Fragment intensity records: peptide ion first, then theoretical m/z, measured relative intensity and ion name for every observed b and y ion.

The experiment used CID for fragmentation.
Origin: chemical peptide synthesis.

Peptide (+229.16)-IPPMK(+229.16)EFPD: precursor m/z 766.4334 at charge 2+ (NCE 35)
1189.612 <100> (y8)
595.310 <93> (y8(2+))
343.254 <46> (b1)
651.388 <46> (b7(2+))
577.854 <21> (b6(2+))
699.915 <5> (b8(2+))
1092.560 <5> (y7)
231.098 <4> (y2)
513.333 <3> (b5(2+))
995.507 <3> (y6)
440.307 <2> (b2)
507.209 <2> (y4)
537.360 <2> (b3)
864.466 <2> (y5)
1154.701 <2> (b6)
378.166 <1> (y3)
546.784 <1> (y7(2+))

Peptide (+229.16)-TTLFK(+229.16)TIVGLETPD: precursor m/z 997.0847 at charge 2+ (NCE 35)
882.040 <100> (b12(2+))
831.979 <58> (y13(2+))
766.994 <27> (b10(2+))
930.566 <23> (b13(2+))
681.942 <14> (b8(2+))
710.452 <14> (b9(2+))
1362.876 <8> (b8)
944.494 <7> (y9)
632.407 <6> (b7(2+))
1263.808 <5> (b7)
730.362 <3> (y7)
1049.676 <3> (b5)
545.350 <2> (b3)
631.293 <2> (y6)
724.914 <2> (y11(2+))
781.456 <2> (y12(2+))
843.446 <2> (y8)
1150.724 <2> (b6)
1419.898 <2> (b9)
1532.982 <2> (b10)
1662.952 <2> (y13)
332.145 <1> (y3)
432.266 <1> (b2)
574.272 <1> (y5)
651.379 <1> (y10(2+))
692.418 <1> (b4)
1301.751 <1> (y10)
1763.072 <1> (b12)

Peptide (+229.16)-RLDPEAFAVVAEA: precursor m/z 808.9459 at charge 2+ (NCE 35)
764.422 <100> (b12(2+))
664.382 <81> (b10(2+))
699.901 <68> (b11(2+))
614.382 <45> (b3)
565.314 <27> (b8(2+))
1228.689 <12> (b9)
1129.620 <8> (b8)
1327.757 <6> (b10)
911.515 <3> (b6)
1398.794 <3> (b11)
456.261 <2> (b6(2+))
488.271 <2> (y5)
777.414 <2> (y8)
389.203 <1> (y4)
706.377 <1> (y7)

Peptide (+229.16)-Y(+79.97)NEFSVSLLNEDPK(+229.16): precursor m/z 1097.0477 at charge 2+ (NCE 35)
473.200 <100> (b1)
1720.767 <91> (b12)
1057.609 <20> (y7)
1144.641 <14> (y8)
1362.654 <12> (b9)
376.276 <10> (y1)
1049.454 <10> (b6)
831.441 <9> (y5)
1477.810 <8> (y11)
863.354 <7> (b4)
944.525 <7> (y6)
1605.740 <7> (b11)
716.285 <6> (b3)
1330.742 <6> (y10)
1606.853 <6> (y12)
1476.697 <5> (b10)
588.355 <4> (y3)
587.243 <3> (b2)
717.398 <3> (y4)
950.386 <3> (b5)
1243.710 <3> (y9)
1136.486 <2> (b7)
1249.570 <2> (b8)
1817.820 <2> (b13)
803.930 <1> (y12(2+))

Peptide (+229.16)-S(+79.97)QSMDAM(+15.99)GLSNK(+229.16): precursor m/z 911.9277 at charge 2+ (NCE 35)
965.529 <100> (y7)
894.492 <94> (y6)
858.327 <92> (b5)
376.276 <44> (y1)
577.351 <27> (y3)
747.456 <24> (y5)
1080.556 <17> (y8)
1211.596 <16> (y9)
1076.399 <14> (b7)
397.169 <13> (b1)
490.319 <11> (y2)
1298.628 <11> (y10)
929.364 <10> (b6)
1426.687 <10> (y11)
1246.505 <9> (b9)
649.818 <7> (y10(2+))
1447.580 <7> (b11)
743.300 <5> (b4)
525.227 <4> (b2)
1333.537 <4> (b10)
690.435 <3> (y4)
1133.421 <3> (b8)
713.847 <2> (y11(2+))
540.781 <1> (y8(2+))
612.259 <1> (b3)